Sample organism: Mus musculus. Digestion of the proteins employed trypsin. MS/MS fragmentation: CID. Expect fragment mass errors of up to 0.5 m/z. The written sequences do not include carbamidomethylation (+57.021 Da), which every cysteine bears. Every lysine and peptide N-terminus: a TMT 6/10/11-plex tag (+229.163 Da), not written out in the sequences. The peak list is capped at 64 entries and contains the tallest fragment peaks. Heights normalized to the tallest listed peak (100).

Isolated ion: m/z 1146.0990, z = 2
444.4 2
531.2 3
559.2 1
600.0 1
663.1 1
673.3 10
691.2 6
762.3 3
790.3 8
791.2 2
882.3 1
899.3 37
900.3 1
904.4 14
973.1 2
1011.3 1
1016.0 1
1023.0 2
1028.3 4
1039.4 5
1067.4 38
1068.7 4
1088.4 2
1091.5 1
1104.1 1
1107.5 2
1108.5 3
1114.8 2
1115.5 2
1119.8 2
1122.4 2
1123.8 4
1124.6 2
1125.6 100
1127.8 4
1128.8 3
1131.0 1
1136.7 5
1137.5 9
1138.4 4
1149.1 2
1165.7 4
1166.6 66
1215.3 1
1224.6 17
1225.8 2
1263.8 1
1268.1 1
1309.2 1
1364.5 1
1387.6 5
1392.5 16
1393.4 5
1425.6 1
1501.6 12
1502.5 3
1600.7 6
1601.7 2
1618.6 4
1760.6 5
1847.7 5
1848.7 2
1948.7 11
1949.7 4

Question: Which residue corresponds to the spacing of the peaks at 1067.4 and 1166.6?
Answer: The spacing of 99.2 matches valine (V), whose residue mass is 99.1.

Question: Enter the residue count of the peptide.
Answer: Residues: 18.

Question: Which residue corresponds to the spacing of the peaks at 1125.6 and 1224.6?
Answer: The step is 99.0; valine (V) has residue mass 99.1 and matches it.

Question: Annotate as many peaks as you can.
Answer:
* 559.2 = y5
* 673.3 = y6 +N
* 899.3 = y8 +PE
* 1028.3 = y9 +E
* 1125.6 = y10 +P
* 1224.6 = y11 +V
* 1387.6 = y12 +Y
* 1501.6 = y13 +N
* 1760.6 = y15 +CV
* 1847.7 = y16 +S
* 1948.7 = y17 +T
* 531.2 = b3 +LTS
* 691.2 = b4 +C
* 790.3 = b5 +V
* 904.4 = b6 +N
* 1067.4 = b7 +Y
* 1166.6 = b8 +V
* 1392.5 = b10 +PE
* 1618.6 = b12 +PE
* 1108.5 = y10-NH3
* 762.3 = a5
* 1039.4 = a7
* 791.2 = b5 13C
* 900.3 = y8 13C
* 1225.8 = y11 13C
* 1393.4 = b10 13C
* 1502.5 = y13 13C
* 1848.7 = y16 13C
* 1949.7 = y17 13C

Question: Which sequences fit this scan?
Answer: LTSCVNYVPEPENSALLR
Assignment confidence: 99%
Close rivals: none in contention

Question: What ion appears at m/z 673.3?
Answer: m/z 673.3 represents y6, namely the last 6 residues (NSALLR), charge 1+.